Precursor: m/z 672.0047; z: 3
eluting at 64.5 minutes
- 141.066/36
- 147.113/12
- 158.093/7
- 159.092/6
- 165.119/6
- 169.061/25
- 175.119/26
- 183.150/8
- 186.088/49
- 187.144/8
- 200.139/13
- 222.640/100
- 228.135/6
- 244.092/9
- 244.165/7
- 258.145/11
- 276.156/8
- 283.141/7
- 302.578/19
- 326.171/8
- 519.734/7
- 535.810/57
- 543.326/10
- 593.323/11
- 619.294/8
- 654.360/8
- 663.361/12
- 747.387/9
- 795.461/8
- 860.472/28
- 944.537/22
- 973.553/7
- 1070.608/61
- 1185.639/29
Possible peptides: {"ANADNETIDPLLKDEVEK": "99%"}
Modifications: none
Molecular formula: C85H140N22O34
Share of listed intensity explained: 52%
Cleavages seen: 9 of 17
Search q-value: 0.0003
Source protein: acetyl-CoA carboxytransferase (KK1_031246, A0A151RX62)
Taxon: Cajanus cajan
Observed mass: 2012.992 Da
Explained peaks:
m/z 147.11: y1 +K
m/z 276.16: y2 +E
m/z 619.29: y5 +DEV
m/z 747.39: y6 +K
m/z 860.47: y7 +L
m/z 973.55: y8 +L
m/z 1070.61: y9 +P
m/z 535.81: y9(2+)
m/z 1185.64: y10 +D
m/z 593.32: y10(2+)
m/z 186.09: b2 +AN
m/z 258.15: y2-H2O
m/z 169.06: b2-NH3
m/z 158.09: a2
m/z 244.09: NE internal
m/z 326.17: IDP internal

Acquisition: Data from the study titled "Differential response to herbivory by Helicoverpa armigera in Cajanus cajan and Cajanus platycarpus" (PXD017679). Organism of origin: Cajanus cajan. Recorded for this sample: material: leaf. The proteins were cleaved with trypsin. Instrument for these spectra: Q Exactive HF.